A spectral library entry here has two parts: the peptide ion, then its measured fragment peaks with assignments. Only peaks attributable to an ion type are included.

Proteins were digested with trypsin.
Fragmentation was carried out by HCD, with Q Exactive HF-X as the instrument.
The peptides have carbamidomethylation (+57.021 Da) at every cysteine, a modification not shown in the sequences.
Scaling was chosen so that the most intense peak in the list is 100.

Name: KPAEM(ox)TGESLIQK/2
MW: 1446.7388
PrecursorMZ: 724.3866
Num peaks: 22
101.073 20 immonium Q
101.109 19 a1
129.104 100 y1-H2O
130.088 35 y1-NH3
147.115 81 y1
226.158 17 b2
257.165 39 y2-H2O
258.147 59 y2-NH3
275.175 67 y2
279.185 16 b3-H2O
388.258 12 y3
588.383 13 y5
628.340 17 y12-CH4SO 2+
660.338 73 y12 2+
774.450 14 y7
996.515 18 b10-CH4SO
1060.516 30 b10
1109.602 24 b11-CH4SO
1151.576 14 y10
1173.599 53 b11
1222.613 20 y11
1301.666 22 b12
Chance of being right: 99%

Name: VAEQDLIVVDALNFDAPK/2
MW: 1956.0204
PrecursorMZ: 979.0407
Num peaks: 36
120.083 17 immonium F
143.120 7 a2
147.115 9 y1
171.115 21 b2
244.169 27 y2
300.160 14 b3
315.207 17 y3
329.149 11 internal-AEQ
342.208 11 internal-DLI
355.130 19 internal-EQD-H2O
357.182 14 internal-QDL
373.138 12 internal-EQD
399.227 7 internal-VDAL
428.219 9 b4
430.236 11 y4
441.275 8 internal-DLIV
444.177 14 internal-AEQD
486.223 7 internal-EQDL
525.236 11 b5-H2O
543.247 26 b5
577.305 12 y5
628.337 9 a6
638.327 8 b6-H2O
656.334 34 b6
691.348 20 y6
741.425 7 a7
769.419 23 b7
804.439 10 y7
868.492 9 b8
875.474 26 y8
990.502 43 y9
1089.571 67 y10
1188.640 100 y11
1301.725 46 y12
1414.809 12 y13
1529.850 13 y14
Chance of being right: 90%

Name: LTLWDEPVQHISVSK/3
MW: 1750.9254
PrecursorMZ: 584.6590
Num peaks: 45
101.073 7 immonium Q
110.073 12 immonium H
129.104 28 y1-H2O
130.088 17 y1-NH3
147.115 29 y1
159.094 54 immonium W
187.147 100 a2
197.131 57 b2-H2O
199.111 10 internal-EP-CO
201.126 10 internal-IS
215.142 62 b2
216.138 9 y2-H2O
217.084 10 internal-DE-CO
227.106 7 internal-EP
234.148 38 y2
245.079 10 internal-DE
272.180 25 internal-LW-CO
300.175 25 internal-LW
302.118 25 internal-WD
310.217 37 b3-H2O
325.191 9 internal-PVQ
333.218 7 y3
415.202 15 internal-LWD
420.251 28 y4
431.162 16 internal-WDE
462.251 5 internal-PVQH
497.794 70 y9 2+
516.254 6 internal-TLWD
533.340 14 y5
544.248 6 internal-LWDE
553.311 42 y10-H2O 2+
562.314 12 y10 2+
619.831 32 y11 2+
670.398 25 y6
704.362 32 y12-NH3 2+
712.872 51 y12 2+
740.378 6 b6-H2O
769.413 17 y13 2+
781.437 8 y7-NH3
798.458 19 y7
819.938 7 y14 2+
897.527 7 y8
994.582 66 y9
1123.627 14 y10
1238.654 26 y11
Chance of being right: 99%

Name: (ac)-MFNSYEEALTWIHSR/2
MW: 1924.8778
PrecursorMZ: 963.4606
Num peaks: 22
120.083 100 immonium F
175.121 30 y1
262.155 32 y2
399.216 71 y3
494.215 12 a4
504.196 70 b4-H2O
512.301 35 y4
522.209 70 b4
667.263 41 b5-H2O
685.271 10 b5
698.385 40 y5
796.307 11 b6-H2O
799.427 69 y6
814.316 15 b6
912.517 40 y7
954.462 9 prec-H2O 2+
954.952 11 prec-NH3 2+
983.550 46 y8
1014.396 11 b8
1112.598 54 y9
1241.640 77 y10
1404.707 33 y11
Chance of being right: 99%

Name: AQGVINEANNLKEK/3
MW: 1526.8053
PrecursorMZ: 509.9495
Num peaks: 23
102.057 10 immonium E
129.104 85 y1-H2O
130.088 32 y1-NH3
147.115 52 y1
183.079 14 b2-NH3
200.106 14 b2
257.129 4 b3
258.148 100 y2-H2O
276.159 87 y2
404.258 4 y3
521.771 2 y9-NH3 2+
530.283 7 y9 2+
578.312 2 y10-NH3 2+
586.824 10 y10 2+
631.387 3 y5
636.358 3 y11 2+
664.874 6 y12 2+
728.396 2 y6-NH3
816.471 7 y7
945.515 6 y8
1042.523 3 y9-NH3
1059.552 10 y9
1172.644 2 y10
Chance of being right: 99%